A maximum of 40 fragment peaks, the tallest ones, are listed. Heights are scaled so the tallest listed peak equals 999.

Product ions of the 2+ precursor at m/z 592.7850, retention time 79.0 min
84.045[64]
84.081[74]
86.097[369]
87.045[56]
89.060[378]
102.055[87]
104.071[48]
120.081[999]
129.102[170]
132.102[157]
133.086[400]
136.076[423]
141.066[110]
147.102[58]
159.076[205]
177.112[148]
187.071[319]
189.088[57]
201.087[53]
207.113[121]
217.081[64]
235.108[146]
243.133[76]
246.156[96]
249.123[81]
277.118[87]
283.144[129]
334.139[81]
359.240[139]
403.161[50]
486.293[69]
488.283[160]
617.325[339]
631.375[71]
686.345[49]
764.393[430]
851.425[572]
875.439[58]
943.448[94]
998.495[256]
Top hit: GEFSFEEIRA (confidence 99%)
Modifications: none | Elemental formula: C53H77N13O18 | Precursor mass error: +3.8 ppm | Share of listed intensity explained: 64% | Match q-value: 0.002 | Protein match: Mitotic checkpoint serine/threonine-protein kinase BUB1 beta (BUB1B, O60566) | Protein positions: 408-417 | Taxon: Homo sapiens | Neutral mass: 1183.555 Da | Order not fixed by the main ion series: G1-E2, R9-A10
Fragment assignments:
84.045[64] = Imm-E-H2O
84.081[74] = ?
86.097[369] = Imm-L/I
87.045[56] = ?
89.060[378] = ?
102.055[87] = Imm-E
104.071[48] = ?
120.081[999] = Imm-F
129.102[170] = ?
132.102[157] = ?
133.086[400] = ?
136.076[423] = ?
141.066[110] = ?
147.102[58] = ?
159.076[205] = a(2)
177.112[148] = ?
187.071[319] = b(2)
189.088[57] = ?
201.087[53] = ?
207.113[121] = internal FS-CO
217.081[64] = ?
235.108[146] = internal FS
243.133[76] = internal EI
246.156[96] = y(2)
249.123[81] = internal EF-CO
277.118[87] = internal EF
283.144[129] = ?
334.139[81] = b(3)
359.240[139] = y(3)
403.161[50] = b(4)-H2O
486.293[69] = ?
488.283[160] = y(4)
617.325[339] = y(5)
631.375[71] = ?
686.345[49] = ?
764.393[430] = y(6)
851.425[572] = y(7)
875.439[58] = ?
943.448[94] = ?
998.495[256] = y(8)

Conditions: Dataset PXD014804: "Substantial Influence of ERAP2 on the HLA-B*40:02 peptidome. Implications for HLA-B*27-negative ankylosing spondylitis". The sample under study is from Homo sapiens. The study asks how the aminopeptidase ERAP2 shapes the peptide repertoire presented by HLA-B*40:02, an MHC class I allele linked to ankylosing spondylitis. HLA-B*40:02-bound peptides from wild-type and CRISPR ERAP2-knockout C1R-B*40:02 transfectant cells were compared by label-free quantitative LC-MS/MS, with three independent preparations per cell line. These peptides were analyzed without prior protease digestion. Which instrument and fragmentation? Q Exactive and HCD.